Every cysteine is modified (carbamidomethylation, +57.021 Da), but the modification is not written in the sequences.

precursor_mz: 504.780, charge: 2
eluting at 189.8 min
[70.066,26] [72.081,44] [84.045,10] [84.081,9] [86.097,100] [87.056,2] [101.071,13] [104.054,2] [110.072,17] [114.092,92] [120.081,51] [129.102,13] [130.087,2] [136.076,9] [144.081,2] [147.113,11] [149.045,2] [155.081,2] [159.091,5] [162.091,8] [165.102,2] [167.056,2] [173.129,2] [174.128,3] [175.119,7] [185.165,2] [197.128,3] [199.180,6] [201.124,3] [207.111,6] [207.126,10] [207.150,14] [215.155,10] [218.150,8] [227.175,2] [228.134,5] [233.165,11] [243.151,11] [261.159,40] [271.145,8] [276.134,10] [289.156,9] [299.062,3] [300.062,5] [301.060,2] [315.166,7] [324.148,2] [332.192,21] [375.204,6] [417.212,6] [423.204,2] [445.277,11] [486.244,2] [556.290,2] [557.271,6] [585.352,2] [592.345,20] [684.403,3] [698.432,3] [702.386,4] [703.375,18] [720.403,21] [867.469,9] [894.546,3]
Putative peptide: (ac)-VFQFLNAK [0.99]
Chemical formula: C49H73N11O12 | Bond coverage: 7 of 7 | From protein: Large ribosomal subunit protein eL24 (RPL24, P83731) | Residues: 28-35 | Protein's organism: Homo sapiens | Residues the ladder does not order: none
Peak assignments:
y1 147.113
y2 218.150
y3 332.192
y4 445.277
y5 592.345
y6 720.403
y7 867.469
b2 289.156
b3 417.212
y1-H2O 129.102
y1-NH3 130.087
y2-NH3 201.124
y3-NH3 315.166
y6-NH3 703.375
b2-H2O 271.145
a1 114.092
a2 261.159
int. LN 228.134
int. FQ 276.134
int. FLN 375.204
int. FQF 423.204
imm V 72.081
imm Q-NH3 84.045
imm K-NH3 84.081
imm L/I 86.097
imm N 87.056
imm Q 101.071
imm F 120.081

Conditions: The analysed material came from Homo sapiens. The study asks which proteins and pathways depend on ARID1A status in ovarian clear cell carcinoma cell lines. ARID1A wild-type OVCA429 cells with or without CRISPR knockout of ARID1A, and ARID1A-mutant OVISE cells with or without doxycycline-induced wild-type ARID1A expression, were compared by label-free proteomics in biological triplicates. Sample conditions: strain: OVISE; material: cultured cells; genotype: ARID1A mutant with tet-inducible wild-type ARID1A; treatment: doxycycline (ARID1A induction); dose: 1 µg/ml; time: 96 h; medium: RPMI 1640 with 10% fetal calf serum. Proteolytic enzyme: trypsin. Fragmentation by HCD.